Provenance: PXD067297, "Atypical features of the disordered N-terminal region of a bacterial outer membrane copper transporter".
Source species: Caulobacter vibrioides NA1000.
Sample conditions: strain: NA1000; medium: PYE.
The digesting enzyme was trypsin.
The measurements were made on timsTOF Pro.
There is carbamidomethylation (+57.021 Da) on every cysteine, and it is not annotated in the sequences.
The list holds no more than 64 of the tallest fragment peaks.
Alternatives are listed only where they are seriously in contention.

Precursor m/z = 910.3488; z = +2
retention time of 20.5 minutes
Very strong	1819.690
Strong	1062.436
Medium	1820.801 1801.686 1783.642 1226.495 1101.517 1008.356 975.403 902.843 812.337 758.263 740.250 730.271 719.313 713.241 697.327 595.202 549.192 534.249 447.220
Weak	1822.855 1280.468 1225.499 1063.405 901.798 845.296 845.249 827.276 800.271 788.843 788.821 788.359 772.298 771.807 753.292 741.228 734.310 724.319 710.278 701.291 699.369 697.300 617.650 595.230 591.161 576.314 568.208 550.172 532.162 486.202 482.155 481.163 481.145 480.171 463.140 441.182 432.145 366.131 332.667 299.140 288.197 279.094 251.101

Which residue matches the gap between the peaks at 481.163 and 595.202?
Taking the difference yields 114.039, in agreement with asparagine (N), residue mass 114.043.

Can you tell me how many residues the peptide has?
15 residues in total.

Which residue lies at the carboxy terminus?
The residue is lysine (K).

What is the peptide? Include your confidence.
YDSDNYSYDYSANDK (prob. 0.99)

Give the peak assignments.
251.101 = a2; 279.094 = b2; 366.131 = b3; 447.220 = y4; 463.140 = b4-H2O; 480.171 = int. SDNY; 481.163 = b4; 534.249 = y5; 595.202 = b5; 697.327 = y6; 730.271 = a6; 740.250 = b6-H2O; 741.228 = b6-NH3; 758.263 = b6; 812.337 = y7; 827.276 = b7-H2O; 845.296 = b7; 975.403 = y8; 1008.356 = b8; 1062.436 = y9; 1225.499 = y10; 1226.495 = y10 isotope; 1819.690 = parent